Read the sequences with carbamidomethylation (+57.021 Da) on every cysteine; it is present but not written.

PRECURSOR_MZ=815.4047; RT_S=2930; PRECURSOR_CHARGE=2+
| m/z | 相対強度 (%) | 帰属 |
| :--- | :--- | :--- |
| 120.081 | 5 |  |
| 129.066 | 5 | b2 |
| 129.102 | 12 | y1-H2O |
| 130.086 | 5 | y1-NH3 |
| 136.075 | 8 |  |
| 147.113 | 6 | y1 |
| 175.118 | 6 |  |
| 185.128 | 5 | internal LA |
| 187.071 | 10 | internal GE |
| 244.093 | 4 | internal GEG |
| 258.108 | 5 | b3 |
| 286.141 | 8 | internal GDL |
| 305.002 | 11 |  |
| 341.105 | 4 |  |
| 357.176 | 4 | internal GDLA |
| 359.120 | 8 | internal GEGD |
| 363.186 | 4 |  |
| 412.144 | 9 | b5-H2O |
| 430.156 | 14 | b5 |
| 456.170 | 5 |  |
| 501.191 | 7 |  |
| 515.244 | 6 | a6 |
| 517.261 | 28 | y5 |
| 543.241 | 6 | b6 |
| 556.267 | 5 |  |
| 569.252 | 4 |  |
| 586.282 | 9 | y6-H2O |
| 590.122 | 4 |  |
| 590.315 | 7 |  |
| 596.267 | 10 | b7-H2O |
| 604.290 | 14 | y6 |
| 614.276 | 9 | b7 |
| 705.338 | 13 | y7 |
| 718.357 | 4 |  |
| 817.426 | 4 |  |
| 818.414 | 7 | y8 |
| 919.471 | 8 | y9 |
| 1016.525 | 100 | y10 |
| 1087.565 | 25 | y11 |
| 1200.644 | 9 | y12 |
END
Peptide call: AGEGDLAPTITSPSGEK
P(correct): 99%
Mods: none
Elemental formula: C68H112N18O28
Error: +3.4 ppm
Explained intensity: 81%
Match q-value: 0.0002
Precursor neutral mass: 1628.795 Da

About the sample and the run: The proteins underwent trypsin digestion. Tandem mass spectra were obtained on Q Exactive HF-X by means of HCD fragmentation.